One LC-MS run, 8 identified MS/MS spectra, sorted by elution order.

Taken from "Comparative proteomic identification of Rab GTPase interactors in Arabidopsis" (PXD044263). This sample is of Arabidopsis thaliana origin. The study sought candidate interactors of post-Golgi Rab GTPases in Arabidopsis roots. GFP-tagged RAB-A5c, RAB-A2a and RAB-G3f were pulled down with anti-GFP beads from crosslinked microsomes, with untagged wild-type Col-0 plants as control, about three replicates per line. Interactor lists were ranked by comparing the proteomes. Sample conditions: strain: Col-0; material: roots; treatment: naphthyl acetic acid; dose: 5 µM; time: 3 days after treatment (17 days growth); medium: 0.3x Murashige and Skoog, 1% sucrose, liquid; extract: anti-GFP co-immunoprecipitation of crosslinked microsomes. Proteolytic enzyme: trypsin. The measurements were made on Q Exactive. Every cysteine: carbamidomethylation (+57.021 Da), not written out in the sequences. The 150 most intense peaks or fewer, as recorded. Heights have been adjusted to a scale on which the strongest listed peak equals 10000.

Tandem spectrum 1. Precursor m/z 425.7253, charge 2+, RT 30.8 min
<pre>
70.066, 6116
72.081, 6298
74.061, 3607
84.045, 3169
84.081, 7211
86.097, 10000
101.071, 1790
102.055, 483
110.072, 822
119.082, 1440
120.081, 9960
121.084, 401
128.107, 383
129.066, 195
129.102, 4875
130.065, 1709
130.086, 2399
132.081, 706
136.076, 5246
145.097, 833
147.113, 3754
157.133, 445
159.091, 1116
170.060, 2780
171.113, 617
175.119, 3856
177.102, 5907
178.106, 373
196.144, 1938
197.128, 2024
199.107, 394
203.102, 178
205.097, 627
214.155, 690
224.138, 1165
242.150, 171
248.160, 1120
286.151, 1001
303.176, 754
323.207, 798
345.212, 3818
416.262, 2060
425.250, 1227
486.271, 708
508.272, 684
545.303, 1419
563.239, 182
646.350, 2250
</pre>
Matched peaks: 175.119: y1 +R, 303.176: y2 +Q, 416.262: y3 +I, 545.303: y4 +E, 646.350: y5 +T, 205.097: b2 +GF, 286.151: y2-NH3, 177.102: a2, 74.061: imm T, 84.045: imm E-H2O, 86.097: imm L/I, 101.071: imm Q, 102.055: imm E, 120.081: imm F, 121.084: imm F 13C, 178.106: a2 13C
Potential peptides:
* GFTEIQR (0.99)
Theoretical neutral mass: 849.4345 Da | Bond coverage: 5 of 6

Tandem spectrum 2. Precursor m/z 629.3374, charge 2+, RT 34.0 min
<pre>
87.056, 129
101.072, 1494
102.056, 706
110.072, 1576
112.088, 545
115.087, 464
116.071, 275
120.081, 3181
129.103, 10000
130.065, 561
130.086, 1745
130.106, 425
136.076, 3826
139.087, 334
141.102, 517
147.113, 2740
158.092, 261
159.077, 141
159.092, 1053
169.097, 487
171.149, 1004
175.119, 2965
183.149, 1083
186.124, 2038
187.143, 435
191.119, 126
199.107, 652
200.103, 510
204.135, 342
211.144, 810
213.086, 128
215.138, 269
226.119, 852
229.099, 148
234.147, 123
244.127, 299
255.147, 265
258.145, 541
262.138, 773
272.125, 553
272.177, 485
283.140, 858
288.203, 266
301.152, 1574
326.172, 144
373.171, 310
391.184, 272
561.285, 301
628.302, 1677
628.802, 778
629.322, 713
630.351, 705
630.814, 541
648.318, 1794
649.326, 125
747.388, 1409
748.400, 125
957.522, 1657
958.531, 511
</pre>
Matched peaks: 147.113: y1 +K, 262.138: y2 +D, 391.184: y3 +E, 561.285: y5 +GI, 648.318: y6 +S, 747.388: y7 +V, 957.522: y9 +PI, 186.124: b2 +GK, 301.152: b3 +D, 129.103: y1-H2O, 130.086: y1-NH3, 244.127: y2-H2O, 373.171: y3-H2O, 169.097: b2-NH3, 283.140: b3-H2O, 258.145: int SGI, 326.172: int DPI, 102.056: imm E, 130.106: y1-H2O 13C, 649.326: y6 13C, 958.531: y9 13C
Potential peptides:
* GKDPIVSGIEDK (0.99)
Theoretical neutral mass: 1256.6612 Da | Bond coverage: 8 of 11

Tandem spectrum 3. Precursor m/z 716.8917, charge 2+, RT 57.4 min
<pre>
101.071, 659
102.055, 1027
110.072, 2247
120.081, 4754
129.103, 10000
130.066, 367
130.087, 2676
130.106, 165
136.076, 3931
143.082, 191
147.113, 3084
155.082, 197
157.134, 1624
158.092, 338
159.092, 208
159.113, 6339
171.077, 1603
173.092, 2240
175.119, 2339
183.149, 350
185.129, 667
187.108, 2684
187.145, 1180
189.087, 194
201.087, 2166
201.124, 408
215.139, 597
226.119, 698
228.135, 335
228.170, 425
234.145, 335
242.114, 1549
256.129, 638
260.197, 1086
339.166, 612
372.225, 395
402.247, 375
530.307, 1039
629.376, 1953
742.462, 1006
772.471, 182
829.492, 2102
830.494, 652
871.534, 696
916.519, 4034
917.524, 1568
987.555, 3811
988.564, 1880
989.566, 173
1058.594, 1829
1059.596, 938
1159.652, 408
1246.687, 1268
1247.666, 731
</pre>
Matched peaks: 175.119: y1 +R, 402.247: y3 +NL, 530.307: y4 +Q, 629.376: y5 +V, 742.462: y6 +L, 829.492: y7 +S, 916.519: y8 +S, 987.555: y9 +A, 1058.594: y10 +A, 1159.652: y11 +T, 1246.687: y12 +S, 187.108: b2 +SV, 158.092: y1-NH3, 256.129: b3-H2O, 159.113: a2, 101.071: imm Q, 830.494: y7 13C, 917.524: y8 13C, 988.564: y9 13C, 989.566: y9 13C2, 1059.596: y10 13C
Potential peptides:
* SVSTAASSLVQNLR (0.99)
Theoretical neutral mass: 1431.7682 Da | Bond coverage: 11 of 13

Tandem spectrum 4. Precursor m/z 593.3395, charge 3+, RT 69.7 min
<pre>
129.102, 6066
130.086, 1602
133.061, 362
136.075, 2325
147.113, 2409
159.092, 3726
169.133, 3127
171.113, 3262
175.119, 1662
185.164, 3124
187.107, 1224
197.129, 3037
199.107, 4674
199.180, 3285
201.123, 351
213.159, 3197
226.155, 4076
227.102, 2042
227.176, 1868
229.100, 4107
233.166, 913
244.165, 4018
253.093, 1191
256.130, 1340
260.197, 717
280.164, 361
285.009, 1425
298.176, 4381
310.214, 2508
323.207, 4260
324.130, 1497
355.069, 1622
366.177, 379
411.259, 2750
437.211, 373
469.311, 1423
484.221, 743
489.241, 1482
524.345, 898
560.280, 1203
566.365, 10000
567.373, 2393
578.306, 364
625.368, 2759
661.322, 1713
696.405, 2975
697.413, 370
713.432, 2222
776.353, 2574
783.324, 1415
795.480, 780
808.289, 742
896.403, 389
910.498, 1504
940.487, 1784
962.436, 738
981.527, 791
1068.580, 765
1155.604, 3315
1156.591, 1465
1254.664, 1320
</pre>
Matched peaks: 147.113: y1 +K, 260.197: y2 +L, 625.368: y5 +HDI, 696.405: y6 +A, 795.480: y7 +V, 910.498: y8 +D, 981.527: y9 +A, 1068.580: y10 +S, 1155.604: y11 +S, 578.306: y11++, 1254.664: y12 +V, 199.107: b2 +TP, 298.176: b3 +V, 411.259: b4 +L, 524.345: b5 +I, 129.102: y1-H2O, 130.086: y1-NH3, 280.164: b3-H2O, 171.113: a2, 310.214: int PVL, 324.130: int AHD, 366.177: int HDI, 697.413: y6 13C
Potential peptides:
* TPVLIVSSADVAHDILK (0.99)
Theoretical neutral mass: 1776.9985 Da | Bond coverage: 13 of 16

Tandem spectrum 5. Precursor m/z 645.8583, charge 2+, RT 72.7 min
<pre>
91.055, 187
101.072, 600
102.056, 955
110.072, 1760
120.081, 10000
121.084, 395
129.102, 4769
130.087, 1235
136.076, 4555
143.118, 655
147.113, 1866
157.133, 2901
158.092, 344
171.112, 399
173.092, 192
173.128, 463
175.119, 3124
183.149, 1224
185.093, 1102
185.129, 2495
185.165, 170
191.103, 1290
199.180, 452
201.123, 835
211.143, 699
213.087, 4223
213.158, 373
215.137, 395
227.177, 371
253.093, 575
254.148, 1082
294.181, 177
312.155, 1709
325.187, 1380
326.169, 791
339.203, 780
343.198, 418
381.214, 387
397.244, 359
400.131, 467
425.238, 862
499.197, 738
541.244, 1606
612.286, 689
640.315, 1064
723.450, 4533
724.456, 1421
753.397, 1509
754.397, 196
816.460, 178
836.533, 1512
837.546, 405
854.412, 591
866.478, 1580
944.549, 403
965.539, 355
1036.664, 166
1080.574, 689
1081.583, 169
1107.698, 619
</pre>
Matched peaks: 147.113: y1 +K, 294.181: y2 +F, 381.214: y3 +S, 541.244: y4 +C, 640.315: y5 +V, 753.397: y6 +L, 866.478: y7 +L, 965.539: y8 +V, 1080.574: y9 +D, 211.143: b2 +LP, 326.169: b3 +D, 425.238: b4 +V, 129.102: y1-H2O, 130.087: y1-NH3, 183.149: a2, 397.244: a4, 312.155: int PDV, 120.081: imm F, 121.084: imm F 13C, 754.397: y6 13C, 1081.583: y9 13C
Potential peptides:
* LPDVLLVCSFK (0.99)
Theoretical neutral mass: 1289.7053 Da | Bond coverage: 9 of 10

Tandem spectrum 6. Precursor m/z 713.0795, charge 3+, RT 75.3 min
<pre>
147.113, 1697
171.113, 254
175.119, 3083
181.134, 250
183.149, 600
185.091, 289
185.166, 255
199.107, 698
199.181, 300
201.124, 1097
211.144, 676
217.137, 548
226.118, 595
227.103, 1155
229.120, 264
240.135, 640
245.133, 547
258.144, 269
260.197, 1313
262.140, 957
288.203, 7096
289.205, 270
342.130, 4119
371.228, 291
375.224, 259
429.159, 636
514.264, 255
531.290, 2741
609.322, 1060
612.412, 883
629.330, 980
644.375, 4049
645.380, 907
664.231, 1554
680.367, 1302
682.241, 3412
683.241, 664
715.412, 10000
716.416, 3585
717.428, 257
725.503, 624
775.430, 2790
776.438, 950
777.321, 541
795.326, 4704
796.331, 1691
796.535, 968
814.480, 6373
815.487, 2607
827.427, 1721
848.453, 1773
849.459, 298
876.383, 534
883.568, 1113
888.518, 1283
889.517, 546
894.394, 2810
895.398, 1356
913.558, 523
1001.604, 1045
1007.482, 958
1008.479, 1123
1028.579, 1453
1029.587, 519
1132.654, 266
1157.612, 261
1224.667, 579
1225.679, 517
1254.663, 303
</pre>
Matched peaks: 175.119: y1 +R, 288.203: y2 +L, 531.290: y4 +QD, 644.375: y5 +I, 715.412: y6 +A, 814.480: y7 +V, 913.558: y8 +V, 1028.579: y9 +D, 1157.612: y10 +E, 1254.663: y11 +P, 612.412: b6, 725.503: b7 +L, 796.535: b8 +A, 883.568: b9 +S, 1224.667: b12 +PED, 514.264: y4-NH3, 171.113: int VA, 185.091: int SP, 199.107: int PE-CO, 201.124: int SL, 227.103: int PE, 229.120: int DL, 240.135: int GSL-H2O, 258.144: int GSL, 342.130: int PED, 371.228: int GSLL, 429.159: int SPED, 289.205: y2 13C, 645.380: y5 13C, 716.416: y6 13C, 815.487: y7 13C, 1029.587: y9 13C, 1225.679: b12 13C
Potential peptides:
* LKGSLLLASPEDVVAIQDLR (0.99)
Theoretical neutral mass: 2136.2154 Da | Bond coverage: 13 of 19

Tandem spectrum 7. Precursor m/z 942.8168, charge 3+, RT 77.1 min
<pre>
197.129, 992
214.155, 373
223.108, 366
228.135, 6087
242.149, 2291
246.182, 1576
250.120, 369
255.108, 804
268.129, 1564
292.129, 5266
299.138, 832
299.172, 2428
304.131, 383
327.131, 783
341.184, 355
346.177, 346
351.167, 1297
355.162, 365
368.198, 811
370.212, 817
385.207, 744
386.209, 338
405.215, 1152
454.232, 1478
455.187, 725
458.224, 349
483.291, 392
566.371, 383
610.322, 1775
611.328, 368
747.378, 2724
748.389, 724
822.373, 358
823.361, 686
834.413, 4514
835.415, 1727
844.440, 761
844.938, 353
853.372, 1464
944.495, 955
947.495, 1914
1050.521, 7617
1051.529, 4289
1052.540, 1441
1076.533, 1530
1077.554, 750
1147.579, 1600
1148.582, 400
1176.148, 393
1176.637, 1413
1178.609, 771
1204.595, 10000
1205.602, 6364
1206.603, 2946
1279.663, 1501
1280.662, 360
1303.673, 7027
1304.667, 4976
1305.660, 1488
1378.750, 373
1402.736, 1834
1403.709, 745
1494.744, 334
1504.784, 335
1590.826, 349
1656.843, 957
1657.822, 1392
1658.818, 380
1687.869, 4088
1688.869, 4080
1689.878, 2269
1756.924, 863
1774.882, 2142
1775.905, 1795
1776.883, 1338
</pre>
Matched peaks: 610.322: y5, 747.378: y6 +H, 834.413: y7 +S, 947.495: y8 +I, 1076.533: y9 +E, 1147.579: y10 +A, 1204.595: y11 +G, 1303.673: y12 +V, 1402.736: y13 +V, 1590.826: y15 +ST, 1687.869: y16 +P, 844.440: y16++, 228.135: b2 +LN, 299.172: b3 +A, 368.198: b4-H2O, 822.373: b7-H2O, 823.361: b7-NH3, 214.155: int QI-CO, 242.149: int QI, 292.129: int YQ, 385.207: int PSTV, 405.215: int YQI, 386.209: int PSTV 13C, 611.328: y5 13C, 835.415: y7 13C, 844.938: y16++ 13C, 1148.582: y10 13C, 1205.602: y11 13C, 1206.603: y11 13C2, 1304.667: y12 13C, 1305.660: y12 13C2, 1688.869: y16 13C, 1689.878: y16 13C2
Potential peptides:
* LNASYYQIVSPSTVVGAEISHNFTTK (0.99)
Theoretical neutral mass: 2825.4236 Da | Bond coverage: 13 of 25

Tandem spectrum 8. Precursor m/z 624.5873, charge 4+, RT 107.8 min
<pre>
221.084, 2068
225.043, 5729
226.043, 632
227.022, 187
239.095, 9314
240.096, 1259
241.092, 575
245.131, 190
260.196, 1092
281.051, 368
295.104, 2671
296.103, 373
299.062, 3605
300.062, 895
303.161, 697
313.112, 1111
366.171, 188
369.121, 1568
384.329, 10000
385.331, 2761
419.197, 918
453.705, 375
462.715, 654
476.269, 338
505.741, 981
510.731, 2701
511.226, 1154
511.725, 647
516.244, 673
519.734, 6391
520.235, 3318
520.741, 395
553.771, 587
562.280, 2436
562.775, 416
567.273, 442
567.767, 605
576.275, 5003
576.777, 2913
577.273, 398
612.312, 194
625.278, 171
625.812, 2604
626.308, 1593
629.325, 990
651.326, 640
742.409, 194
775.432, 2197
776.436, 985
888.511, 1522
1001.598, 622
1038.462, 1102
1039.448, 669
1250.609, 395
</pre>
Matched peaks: 260.196: y2 +LK, 476.269: y4 +TD, 775.432: y7 +GNK, 888.511: y8 +I, 1001.598: y9 +L, 651.326: b5, 419.197: b7++ +AD, 462.715: b8++ +S, 1038.462: b9 +N, 519.734: b9++, 576.275: b10++ +I, 1250.609: b11 +V, 453.705: b8-H2O++, 510.731: b9-H2O++, 511.226: b9-NH3++, 567.273: b10-H2O++, 567.767: b10-NH3++, 511.725: b9-NH3++ 13C, 520.235: b9++ 13C, 520.741: b9++ 13C2, 576.777: b10++ 13C, 776.436: y7 13C
Potential peptides:
* ELRDHADSNIVIMLIGNKTDLK (0.99)
Theoretical neutral mass: 2494.3214 Da | Bond coverage: 11 of 21